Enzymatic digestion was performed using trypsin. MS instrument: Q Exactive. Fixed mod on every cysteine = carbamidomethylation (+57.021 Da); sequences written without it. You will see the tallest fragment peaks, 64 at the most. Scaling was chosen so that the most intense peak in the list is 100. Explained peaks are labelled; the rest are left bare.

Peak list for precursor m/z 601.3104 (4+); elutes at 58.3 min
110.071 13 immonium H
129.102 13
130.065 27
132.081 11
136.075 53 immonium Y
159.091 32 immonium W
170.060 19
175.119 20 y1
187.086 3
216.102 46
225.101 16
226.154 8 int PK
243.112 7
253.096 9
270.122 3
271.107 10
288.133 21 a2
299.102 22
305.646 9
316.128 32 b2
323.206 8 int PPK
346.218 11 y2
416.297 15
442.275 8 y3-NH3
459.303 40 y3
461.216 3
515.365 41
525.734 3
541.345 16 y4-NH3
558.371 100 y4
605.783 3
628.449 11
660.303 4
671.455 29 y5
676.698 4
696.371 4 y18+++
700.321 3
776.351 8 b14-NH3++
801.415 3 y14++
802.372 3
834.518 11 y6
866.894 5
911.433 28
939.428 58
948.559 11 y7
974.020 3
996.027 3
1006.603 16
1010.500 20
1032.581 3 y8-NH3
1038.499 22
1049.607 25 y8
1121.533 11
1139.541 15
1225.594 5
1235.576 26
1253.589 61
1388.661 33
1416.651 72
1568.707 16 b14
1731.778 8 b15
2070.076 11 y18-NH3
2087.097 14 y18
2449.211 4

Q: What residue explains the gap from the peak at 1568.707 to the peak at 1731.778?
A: A gap of 163.071 fits tyrosine (Y), residue mass 163.063.

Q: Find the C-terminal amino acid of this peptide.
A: Arginine, written R.

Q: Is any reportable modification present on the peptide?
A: Yes. Mods: carbamylation on K19.

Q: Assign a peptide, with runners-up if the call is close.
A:
1) WEPPKYDGGSHVTNYIVLK[Carbamyl]R (fairly confident)